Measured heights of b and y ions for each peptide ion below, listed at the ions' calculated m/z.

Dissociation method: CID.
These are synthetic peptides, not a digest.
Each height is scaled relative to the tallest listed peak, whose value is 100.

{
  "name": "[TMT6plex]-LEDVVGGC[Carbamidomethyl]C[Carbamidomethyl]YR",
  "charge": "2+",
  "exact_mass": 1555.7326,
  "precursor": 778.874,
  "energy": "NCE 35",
  "MZ": [338.1823, 343.2543, 358.1362, 472.2969, 498.2129, 587.3238, 658.2436, 686.3922, 715.2650, 772.2865, 785.4606, 842.4821, 871.3549, 899.5035, 970.4233, 1059.5342, 1085.4503, 1214.4929, 1219.5648, 1382.6282],
  "y": [1, 9, 1, 16, 3, 100, 4, 34, 8, 16, 14, 10, 24, 6, 82, 6, 22, 19, 6, 8],
  "label": ["y2", "b1", "y5++", "b2", "y3", "b3", "y4", "b4", "y5", "y6", "b5", "b6", "y7", "b7", "y8", "b8", "y9", "y10", "b9", "b10"]
}

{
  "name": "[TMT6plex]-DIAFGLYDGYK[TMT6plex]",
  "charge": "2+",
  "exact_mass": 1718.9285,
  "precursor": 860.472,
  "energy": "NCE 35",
  "MZ": [345.1971, 376.2757, 458.2812, 529.3184, 539.3391, 596.3605, 676.3867, 711.3875, 733.4082, 874.4508, 987.5349, 1009.5556, 1044.5563, 1124.5825, 1181.6040, 1191.6248, 1262.6619, 1344.6674, 1375.7460],
  "y": [27, 15, 20, 30, 4, 100, 21, 14, 21, 17, 8, 11, 31, 70, 3, 21, 18, 5, 9],
  "label": ["b1", "y1", "b2", "b3", "y2", "y3", "b4", "y4", "b5", "y5", "y6", "b7", "y7", "b8", "b9", "y8", "y9", "b10", "y10"]
}

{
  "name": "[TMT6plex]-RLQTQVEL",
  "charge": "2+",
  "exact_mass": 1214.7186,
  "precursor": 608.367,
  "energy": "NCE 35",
  "MZ": [360.2129, 364.7345, 386.2713, 428.7637, 478.2979, 499.3554, 542.8193, 589.3192, 627.4139, 728.4617, 856.5202, 955.5886, 1084.6312],
  "y": [1, 2, 4, 39, 26, 3, 100, 2, 5, 2, 11, 10, 3],
  "label": ["y3", "b4++", "b1", "b5++", "b6++", "b2", "b7++", "y5", "b3", "b4", "b5", "b6", "b7"]
}

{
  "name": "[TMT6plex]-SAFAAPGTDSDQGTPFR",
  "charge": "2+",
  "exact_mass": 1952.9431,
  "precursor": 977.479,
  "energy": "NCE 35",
  "MZ": [317.2022, 388.2393, 419.2401, 535.3077, 577.3093, 606.3448, 639.2914, 677.3820, 705.3679, 774.4348, 820.3948, 831.4562, 907.4268, 932.5039, 1022.4537, 1047.5309, 1123.5015, 1134.5629, 1180.5229, 1249.5898, 1277.5757, 1348.6128, 1377.6484, 1419.6499, 1434.6698, 1535.7175, 1566.7183, 1637.7554, 1779.8387],
  "y": [7, 18, 4, 44, 3, 70, 1, 83, 73, 2, 2, 2, 52, 3, 4, 31, 3, 1, 8, 43, 100, 23, 2, 16, 1, 5, 9, 5, 2],
  "label": ["b1", "b2", "y3", "b3", "y5", "b4", "y12++", "b5", "y6", "b6", "y7", "b7", "y8", "b8", "y9", "b9", "y10", "b10", "y11", "b11", "y12", "y13", "b12", "y14", "b13", "b14", "y15", "y16", "b16"]
}

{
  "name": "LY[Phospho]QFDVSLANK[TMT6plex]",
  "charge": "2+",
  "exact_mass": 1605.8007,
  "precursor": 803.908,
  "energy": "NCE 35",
  "MZ": [357.1210, 376.2757, 381.2396, 430.7738, 485.1796, 490.3187, 561.3558, 561.8215, 625.8508, 632.2480, 674.4398, 747.2750, 761.4719, 846.3433, 860.5403, 933.3754, 975.5672, 1046.4595, 1117.4966, 1122.6356, 1231.5394, 1250.6942],
  "y": [8, 40, 2, 5, 10, 30, 32, 11, 6, 8, 17, 23, 100, 44, 13, 10, 12, 11, 23, 8, 16, 9],
  "label": ["b2", "y1", "y5++", "y6++", "b3", "y2", "y3", "y8++", "y9++", "b4", "y4", "b5", "y5", "b6", "y6", "b7", "y7", "b8", "b9", "y8", "b10", "y9"]
}

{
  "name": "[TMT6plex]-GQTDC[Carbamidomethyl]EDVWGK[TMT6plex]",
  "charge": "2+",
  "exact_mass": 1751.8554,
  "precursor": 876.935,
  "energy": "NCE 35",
  "MZ": [287.1917, 376.2757, 415.2502, 433.2972, 516.2979, 619.3765, 631.3249, 718.4449, 791.3555, 833.4719, 920.3981, 962.5145, 1035.4250, 1122.5452, 1134.4935, 1237.5720, 1320.5728, 1338.6198, 1377.5942, 1466.6783],
  "y": [4, 11, 8, 26, 5, 37, 75, 83, 5, 21, 14, 5, 100, 65, 31, 8, 18, 10, 6, 1],
  "label": ["b1", "y1", "b2", "y2", "b3", "y3", "b4", "y4", "b5", "y5", "b6", "y6", "b7", "y7", "b8", "y8", "b9", "y9", "b10", "y10"]
}

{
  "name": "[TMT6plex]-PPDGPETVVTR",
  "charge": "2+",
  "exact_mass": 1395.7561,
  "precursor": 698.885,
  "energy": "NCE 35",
  "MZ": [539.3027, 575.3511, 596.3242, 801.4465, 822.4195, 858.4680, 923.4672, 973.4949, 1022.5356, 1070.5476, 1121.6040, 1222.6517],
  "y": [80, 9, 3, 2, 7, 100, 2, 2, 5, 10, 4, 4],
  "label": ["b3", "y5", "b4", "y7", "b6", "y8", "b7", "y9", "b8", "y10", "b9", "b10"]
}

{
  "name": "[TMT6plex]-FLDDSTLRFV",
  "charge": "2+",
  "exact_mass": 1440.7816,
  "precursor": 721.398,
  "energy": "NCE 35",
  "MZ": [265.1547, 377.2386, 421.2558, 490.3227, 533.2824, 534.3398, 589.3243, 605.3496, 635.3875, 662.8586, 722.4196, 807.4086, 837.4465, 908.4563, 952.4734, 1021.5403, 1065.5575],
  "y": [2, 21, 3, 13, 2, 4, 59, 100, 3, 17, 9, 6, 69, 13, 11, 8, 15],
  "label": ["y2", "b1", "y3", "b2", "y9++", "y4", "b8++", "b3", "y5", "b9++", "y6", "b5", "y7", "b6", "y8", "b7", "y9"]
}

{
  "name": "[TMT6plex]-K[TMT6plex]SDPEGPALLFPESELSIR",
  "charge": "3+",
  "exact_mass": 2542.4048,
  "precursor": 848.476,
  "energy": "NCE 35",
  "MZ": [337.7337, 375.2350, 395.2472, 443.7736, 465.7482, 488.3191, 508.2949, 536.8056, 539.2824, 585.3320, 587.4281, 617.3617, 620.8505, 677.3926, 704.3937, 733.9346, 736.4114, 789.4871, 807.4688, 829.4434, 833.4363, 877.9698, 920.5165, 930.4891, 1015.5825, 1028.5538, 1072.6039, 1077.5575, 1085.0958, 1128.6118, 1185.1538, 1190.6416, 1240.6937, 1303.7256, 1353.7778, 1374.7627, 1466.8619, 1471.8156, 1528.8369, 1613.9303, 1754.9324],
  "y": [1, 2, 100, 1, 4, 6, 18, 11, 3, 6, 2, 2, 30, 81, 9, 62, 3, 26, 39, 2, 6, 6, 3, 79, 6, 5, 6, 52, 3, 2, 2, 23, 2, 6, 3, 1, 3, 4, 5, 2, 31],
  "label": ["b2++", "y3", "b3++", "b4++", "y8++", "y4", "b5++", "b6++", "y9++", "b7++", "b1", "y5", "b8++", "b9++", "y6", "b10++", "y13++", "b3", "b11++", "y15++", "y7", "y16++", "b13++", "y8", "b5", "b15++", "b6", "y9", "b16++", "b17++", "b18++", "y10", "b8", "y11", "b9", "y12", "b10", "y13", "y14", "b11", "y16"]
}

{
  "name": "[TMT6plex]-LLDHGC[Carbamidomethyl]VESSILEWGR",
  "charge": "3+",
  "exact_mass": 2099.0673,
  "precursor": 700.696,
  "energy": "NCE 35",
  "MZ": [343.2543, 354.7157, 383.2265, 418.2197, 430.7349, 456.3383, 463.2418, 474.2509, 512.7760, 547.2623, 571.3653, 577.2973, 588.3064, 620.8133, 660.3464, 664.3293, 668.3217, 708.4242, 720.8713, 765.4457, 773.4304, 777.4134, 822.8754, 841.9347, 860.4625, 879.4174, 925.4763, 934.9744, 947.4945, 963.4850, 1024.5447, 1076.5371, 1175.6055, 1335.6361],
  "y": [31, 31, 19, 44, 6, 19, 100, 31, 44, 38, 62, 100, 19, 38, 94, 62, 44, 19, 25, 31, 31, 31, 12, 50, 44, 6, 12, 6, 62, 25, 12, 56, 19, 6],
  "label": ["b1", "b4++", "b5++", "y3", "y7++", "b2", "b6++", "y8++", "b7++", "y4", "b3", "b8++", "y10++", "b9++", "y5", "b10++", "y11++", "b4", "b11++", "b5", "y6", "b12++", "y14++", "b13++", "y7", "y15++", "b6", "b14++", "y8", "b15++", "b7", "y9", "y10", "y11"]
}

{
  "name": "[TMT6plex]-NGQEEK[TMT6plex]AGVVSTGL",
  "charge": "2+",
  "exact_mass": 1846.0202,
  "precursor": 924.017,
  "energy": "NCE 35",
  "MZ": [344.2131, 401.2346, 529.2932, 595.3531, 608.3403, 636.8511, 658.3358, 659.8744, 686.3853, 735.9195, 779.4355, 787.3784, 829.9594, 858.4700, 1060.6564, 1144.6362, 1189.6990, 1215.6733, 1272.6948, 1318.7416, 1371.7633, 1470.8317, 1503.8217],
  "y": [3, 2, 4, 2, 14, 23, 10, 3, 88, 100, 43, 11, 23, 34, 11, 5, 7, 8, 2, 3, 5, 3, 3],
  "label": ["b1", "b2", "b3", "y10++", "b7++", "b8++", "b4", "y11++", "b9++", "b10++", "b11++", "b5", "b12++", "b13++", "y9", "b6", "y10", "b7", "b8", "y11", "b9", "b10", "y13"]
}

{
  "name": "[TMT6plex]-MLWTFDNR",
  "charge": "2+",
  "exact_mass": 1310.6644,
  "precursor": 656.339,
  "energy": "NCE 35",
  "MZ": [289.1619, 361.2107, 404.1888, 474.2948, 551.2573, 660.3741, 761.4218, 838.3842, 908.4902, 951.4683, 1023.5171, 1137.5601],
  "y": [74, 16, 1, 20, 2, 12, 13, 14, 7, 16, 100, 6],
  "label": ["y2", "b1", "y3", "b2", "y4", "b3", "b4", "y6", "b5", "y7", "b6", "b7"]
}

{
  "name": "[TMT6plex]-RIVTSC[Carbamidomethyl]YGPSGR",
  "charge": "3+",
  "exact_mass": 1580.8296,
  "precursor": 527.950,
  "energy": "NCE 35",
  "MZ": [175.1190, 193.6393, 208.6162, 232.1404, 237.1270, 250.1813, 299.7155, 319.1725, 350.2394, 386.2713, 393.7554, 398.6740, 416.2252, 442.1900, 473.2467, 473.7707, 492.7138, 499.3554, 542.2480, 555.3024, 583.8131, 598.4238, 632.3395, 636.3100, 675.8555, 699.4715, 704.3662, 786.5035, 796.3406, 883.3727, 946.5342, 984.4203, 1083.4888, 1109.5975, 1166.6189, 1196.5729],
  "y": [7, 5, 5, 2, 2, 3, 3, 9, 8, 3, 8, 4, 36, 2, 100, 49, 22, 7, 2, 34, 69, 8, 5, 46, 31, 3, 17, 3, 10, 8, 3, 3, 1, 1, 1, 2],
  "label": ["y1", "b1++", "y4++", "y2", "y5++", "b2++", "b3++", "y3", "b4++", "b1", "b5++", "y7++", "y4", "y8++", "y5", "b6++", "y9++", "b2", "y10++", "b7++", "b8++", "b3", "b9++", "y6", "b10++", "b4", "b11++", "b5", "y7", "y8", "b6", "y9", "y10", "b7", "b8", "y11"]
}